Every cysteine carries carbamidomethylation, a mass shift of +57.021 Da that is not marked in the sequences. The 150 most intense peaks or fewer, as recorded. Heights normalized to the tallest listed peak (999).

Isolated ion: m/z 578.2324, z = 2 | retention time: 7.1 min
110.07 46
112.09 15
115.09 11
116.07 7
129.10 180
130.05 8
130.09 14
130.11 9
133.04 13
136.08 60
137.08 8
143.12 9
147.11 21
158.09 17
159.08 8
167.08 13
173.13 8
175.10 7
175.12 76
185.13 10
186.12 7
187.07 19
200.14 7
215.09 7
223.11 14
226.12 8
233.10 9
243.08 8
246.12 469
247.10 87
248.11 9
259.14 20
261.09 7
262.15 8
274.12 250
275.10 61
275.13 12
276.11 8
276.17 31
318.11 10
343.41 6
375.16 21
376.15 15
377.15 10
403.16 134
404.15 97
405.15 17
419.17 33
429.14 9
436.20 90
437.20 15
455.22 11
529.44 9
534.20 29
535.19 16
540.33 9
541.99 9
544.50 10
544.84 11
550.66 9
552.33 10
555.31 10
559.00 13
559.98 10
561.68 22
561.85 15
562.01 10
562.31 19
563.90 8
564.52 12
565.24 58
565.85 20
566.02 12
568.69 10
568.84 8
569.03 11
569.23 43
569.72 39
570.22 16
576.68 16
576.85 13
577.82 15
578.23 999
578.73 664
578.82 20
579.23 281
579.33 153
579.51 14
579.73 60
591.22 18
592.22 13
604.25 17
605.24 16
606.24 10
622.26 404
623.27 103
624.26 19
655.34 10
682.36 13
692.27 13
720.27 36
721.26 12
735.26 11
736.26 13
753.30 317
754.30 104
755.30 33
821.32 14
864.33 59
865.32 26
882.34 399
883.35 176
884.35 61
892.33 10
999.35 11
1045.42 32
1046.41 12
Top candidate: unidentified
Measured neutral mass: 1154.450 Da

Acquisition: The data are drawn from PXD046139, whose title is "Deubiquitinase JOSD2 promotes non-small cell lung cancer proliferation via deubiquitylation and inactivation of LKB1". Source species: Homo sapiens. Sample conditions: material: cell lysate affinity pull-down. The digesting enzyme was trypsin. Instrument: Q Exactive Plus, HCD.